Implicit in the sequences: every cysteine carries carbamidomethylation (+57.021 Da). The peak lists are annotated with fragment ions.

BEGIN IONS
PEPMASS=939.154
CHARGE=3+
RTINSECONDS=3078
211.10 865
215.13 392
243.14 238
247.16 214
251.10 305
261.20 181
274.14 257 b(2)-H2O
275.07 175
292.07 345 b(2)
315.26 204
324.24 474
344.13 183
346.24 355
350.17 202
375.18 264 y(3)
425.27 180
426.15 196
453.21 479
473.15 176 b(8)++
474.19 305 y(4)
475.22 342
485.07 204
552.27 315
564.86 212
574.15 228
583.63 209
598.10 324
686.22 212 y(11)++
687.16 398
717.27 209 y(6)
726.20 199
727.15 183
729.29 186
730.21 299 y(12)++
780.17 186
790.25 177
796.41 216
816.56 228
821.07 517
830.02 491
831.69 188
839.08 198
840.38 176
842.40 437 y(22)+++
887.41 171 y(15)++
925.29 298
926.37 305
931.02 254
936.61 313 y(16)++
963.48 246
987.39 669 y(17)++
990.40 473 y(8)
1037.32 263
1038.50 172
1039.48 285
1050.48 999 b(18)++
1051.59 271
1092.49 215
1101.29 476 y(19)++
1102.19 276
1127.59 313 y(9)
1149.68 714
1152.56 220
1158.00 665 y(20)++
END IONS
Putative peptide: KYPLIEVTVDQASPFHCLNEVSIR
Chance of being right: 0.99
Monoisotopic mass: 2814.4375 Da
Share of listed intensity explained: 33%
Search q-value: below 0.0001
Neutral mass: 2814.440 Da
Stretches of unproven order: K1-Y2, P3-L4, E6-V7, D10-A12, P14-F15, C17-L18, N19-E20, S22-R24

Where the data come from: The biological source of the sample is Bacillus subtilis subsp. subtilis NCIB 3610 = ATCC 6051 = DSM 10. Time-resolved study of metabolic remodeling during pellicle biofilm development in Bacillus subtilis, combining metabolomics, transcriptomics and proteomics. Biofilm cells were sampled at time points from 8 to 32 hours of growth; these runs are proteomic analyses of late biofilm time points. Sample conditions: strain: NCIB 3610; material: pellicle biofilm cells; time: 28 h. The proteins were cleaved with trypsin. Note that fragmentation was by HCD. Fragments were measured at unit resolution, so match them within 0.5 m/z.